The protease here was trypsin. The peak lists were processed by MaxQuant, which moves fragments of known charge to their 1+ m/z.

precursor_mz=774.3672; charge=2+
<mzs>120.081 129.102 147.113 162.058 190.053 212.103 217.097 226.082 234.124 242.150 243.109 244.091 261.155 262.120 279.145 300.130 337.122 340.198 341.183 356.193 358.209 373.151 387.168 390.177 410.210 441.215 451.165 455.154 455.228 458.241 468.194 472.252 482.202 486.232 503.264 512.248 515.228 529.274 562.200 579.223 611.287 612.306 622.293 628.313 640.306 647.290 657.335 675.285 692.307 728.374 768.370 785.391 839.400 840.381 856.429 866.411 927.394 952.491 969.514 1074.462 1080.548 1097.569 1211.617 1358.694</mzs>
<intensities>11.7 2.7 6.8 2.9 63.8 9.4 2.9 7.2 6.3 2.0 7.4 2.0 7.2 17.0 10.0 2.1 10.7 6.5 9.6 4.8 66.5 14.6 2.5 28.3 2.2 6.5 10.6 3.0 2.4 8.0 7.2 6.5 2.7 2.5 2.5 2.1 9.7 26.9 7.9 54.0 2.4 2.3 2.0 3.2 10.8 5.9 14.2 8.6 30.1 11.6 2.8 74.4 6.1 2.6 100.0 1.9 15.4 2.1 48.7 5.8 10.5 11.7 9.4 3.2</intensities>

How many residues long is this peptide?
14 amino acid residues.

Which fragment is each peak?
120.081: imm. F; 129.102: y1-H2O+; 147.113: y1+; 162.058: a1+; 190.053: b1+; 212.103: internal-NP; 234.124: internal-FN-CO; 242.150: internal-QL; 243.109: internal-NQ; 261.155: y2+; 262.120: internal-FN; 300.130: internal-QGN; 337.122: b2+; 340.198: y3-H2O+; 341.183: y3-NH3+; 356.193: internal-NQL; 358.209: y3+; 387.168: b3-CH4SO+; 390.177: internal-FNQ; 451.165: b3+; 455.228: y4-NH3+; 472.252: y4+; 503.264: internal-FNQL; 512.248: y5-NH3+; 515.228: b4-CH4SO+; 529.274: y5+; 562.200: b4-NH3+; 579.223: b4+; 628.313: b5-CH4SO+; 640.306: y6-NH3+; 657.335: y6+; 675.285: b5-NH3+; 692.307: b5+; 728.374: y7+; 768.370: y8-NH3+; 785.391: y8+; 839.400: y9-NH3+; 856.429: y9+; 952.491: y10-NH3+; 969.514: y10+; 1080.548: y11-NH3+; 1097.569: y11+; 1211.617: y12+; 1358.694: y13+

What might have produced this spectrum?
[Acetyl]-M[Oxidation]FNQLAGAQGNPNK
Chance of being right: 0.99